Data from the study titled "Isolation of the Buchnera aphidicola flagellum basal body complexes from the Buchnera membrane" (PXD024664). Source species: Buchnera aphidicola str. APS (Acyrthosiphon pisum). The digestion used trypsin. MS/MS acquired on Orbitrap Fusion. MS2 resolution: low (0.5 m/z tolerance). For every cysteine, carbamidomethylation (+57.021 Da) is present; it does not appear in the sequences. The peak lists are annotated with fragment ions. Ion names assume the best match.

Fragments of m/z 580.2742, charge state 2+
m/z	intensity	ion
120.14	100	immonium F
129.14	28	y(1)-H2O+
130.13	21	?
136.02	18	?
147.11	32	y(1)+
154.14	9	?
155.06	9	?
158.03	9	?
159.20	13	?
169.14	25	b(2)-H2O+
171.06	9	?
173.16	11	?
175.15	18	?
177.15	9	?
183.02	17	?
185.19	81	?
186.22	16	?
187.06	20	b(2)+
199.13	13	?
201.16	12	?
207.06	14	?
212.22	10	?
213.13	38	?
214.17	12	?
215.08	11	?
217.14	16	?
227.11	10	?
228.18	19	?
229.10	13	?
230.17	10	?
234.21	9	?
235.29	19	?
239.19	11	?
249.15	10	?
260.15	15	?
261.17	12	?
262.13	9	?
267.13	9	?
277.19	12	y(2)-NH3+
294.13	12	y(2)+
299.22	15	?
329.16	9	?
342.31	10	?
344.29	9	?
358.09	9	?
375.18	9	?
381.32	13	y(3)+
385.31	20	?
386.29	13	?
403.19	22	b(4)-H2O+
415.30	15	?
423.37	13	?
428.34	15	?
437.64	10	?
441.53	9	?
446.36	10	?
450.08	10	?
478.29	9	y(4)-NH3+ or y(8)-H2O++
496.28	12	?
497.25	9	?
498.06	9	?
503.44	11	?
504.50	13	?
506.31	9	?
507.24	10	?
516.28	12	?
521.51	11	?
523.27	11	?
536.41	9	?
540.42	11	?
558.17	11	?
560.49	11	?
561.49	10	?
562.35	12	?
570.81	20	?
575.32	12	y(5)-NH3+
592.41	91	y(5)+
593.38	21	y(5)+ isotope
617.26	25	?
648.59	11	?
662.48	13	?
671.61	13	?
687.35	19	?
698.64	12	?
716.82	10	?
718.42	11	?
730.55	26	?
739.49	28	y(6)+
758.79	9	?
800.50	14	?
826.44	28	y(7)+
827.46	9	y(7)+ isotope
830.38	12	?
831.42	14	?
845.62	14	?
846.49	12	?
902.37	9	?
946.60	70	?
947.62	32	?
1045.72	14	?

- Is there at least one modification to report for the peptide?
  No modifications to list.

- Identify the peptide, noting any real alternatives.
    EGFSFPNSFK: 0.99

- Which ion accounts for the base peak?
  Assignment for m/z 120.14: immonium F, i.e. the immonium ion of phenylalanine.

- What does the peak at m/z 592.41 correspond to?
  Assignment for m/z 592.41: y(5)+, i.e. the last 5 residues (PNSFK), charge 1+.

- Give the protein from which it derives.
  Lysine--tRNA ligase (lysS, P57512), residues 32 to 41.